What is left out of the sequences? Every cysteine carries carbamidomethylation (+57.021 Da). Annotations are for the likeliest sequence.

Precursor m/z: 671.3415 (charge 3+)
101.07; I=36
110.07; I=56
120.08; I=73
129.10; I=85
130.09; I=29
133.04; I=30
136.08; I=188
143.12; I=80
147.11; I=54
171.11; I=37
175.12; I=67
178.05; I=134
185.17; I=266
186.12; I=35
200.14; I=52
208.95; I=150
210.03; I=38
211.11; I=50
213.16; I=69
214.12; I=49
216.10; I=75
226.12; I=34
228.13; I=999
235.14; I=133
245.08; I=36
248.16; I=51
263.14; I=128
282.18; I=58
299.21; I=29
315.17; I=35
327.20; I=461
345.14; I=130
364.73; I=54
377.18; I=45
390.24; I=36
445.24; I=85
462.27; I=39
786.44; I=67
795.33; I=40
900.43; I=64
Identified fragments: 147.11 [y1 +K], 248.16 [y2 +T], 390.24 [y4 +AA], 786.44 [y8], 900.43 [y17²⁺], 213.16 [b2 +LV], 129.10 [y1-H2O], 130.09 [y1-NH3], 282.18 [b3-H2O], 185.17 [a2], 101.07 [Q immonium], 110.07 [H immonium], 120.08 [F immonium]
Leading candidate: LVSQDNFGHDLPAVEAATK
P(correct): 0.90
Formula: C88H138N24O30
Calculated monoisotopic mass: 2011.0011 Da
Share of listed intensity explained: 23%
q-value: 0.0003
Residues whose order the peaks leave open: L1-V2, S3-L11, P12-E15

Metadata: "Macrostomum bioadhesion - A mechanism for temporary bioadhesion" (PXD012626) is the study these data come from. The sample derives from Macrostomum lignano. The protease here was trypsin. Precursors were fragmented using HCD; instrument: Q Exactive.